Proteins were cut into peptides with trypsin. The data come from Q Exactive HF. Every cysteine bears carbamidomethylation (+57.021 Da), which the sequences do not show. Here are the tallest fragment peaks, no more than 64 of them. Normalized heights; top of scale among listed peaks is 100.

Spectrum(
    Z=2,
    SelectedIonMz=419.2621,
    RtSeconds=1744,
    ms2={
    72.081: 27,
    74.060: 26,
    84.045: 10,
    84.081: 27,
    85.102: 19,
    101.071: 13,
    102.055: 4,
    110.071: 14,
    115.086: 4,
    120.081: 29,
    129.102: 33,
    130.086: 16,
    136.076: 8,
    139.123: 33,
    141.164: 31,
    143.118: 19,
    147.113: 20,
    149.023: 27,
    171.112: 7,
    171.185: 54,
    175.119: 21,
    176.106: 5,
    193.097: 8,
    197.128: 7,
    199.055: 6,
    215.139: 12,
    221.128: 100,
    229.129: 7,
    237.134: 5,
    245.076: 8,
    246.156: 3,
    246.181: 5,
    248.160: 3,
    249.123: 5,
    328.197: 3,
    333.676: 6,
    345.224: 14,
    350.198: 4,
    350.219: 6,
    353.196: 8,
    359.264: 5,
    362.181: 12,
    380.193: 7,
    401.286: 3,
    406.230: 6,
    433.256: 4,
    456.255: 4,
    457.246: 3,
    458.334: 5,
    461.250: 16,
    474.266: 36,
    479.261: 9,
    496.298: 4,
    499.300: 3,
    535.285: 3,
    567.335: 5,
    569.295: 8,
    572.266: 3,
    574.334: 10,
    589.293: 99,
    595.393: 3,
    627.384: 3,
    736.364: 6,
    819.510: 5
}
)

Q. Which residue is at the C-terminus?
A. Lysine (K).

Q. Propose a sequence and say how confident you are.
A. ELHVIVK, 0.99

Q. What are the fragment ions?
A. 72.081 = imm. V; 84.045 = imm. E-H2O; 84.081 = imm. K-NH3; 102.055 = a1; 110.071 = imm. H; 129.102 = y1-H2O; 130.086 = y1-NH3; 147.113 = y1; 215.139 = a2; 246.181 = y2; 359.264 = y3; 362.181 = b3-H2O; 380.193 = b3; 458.334 = y4; 461.250 = b4-H2O; 479.261 = b4; 574.334 = b5-H2O; 595.393 = y5
Likely interfering peptide: TFDEVAR, 2+, precursor 419.21. Ions: 175.119 = y1; 246.156 = y2; 249.123 = b2; 345.224 = y3; 474.266 = y4; 589.293 = y5; 736.364 = y6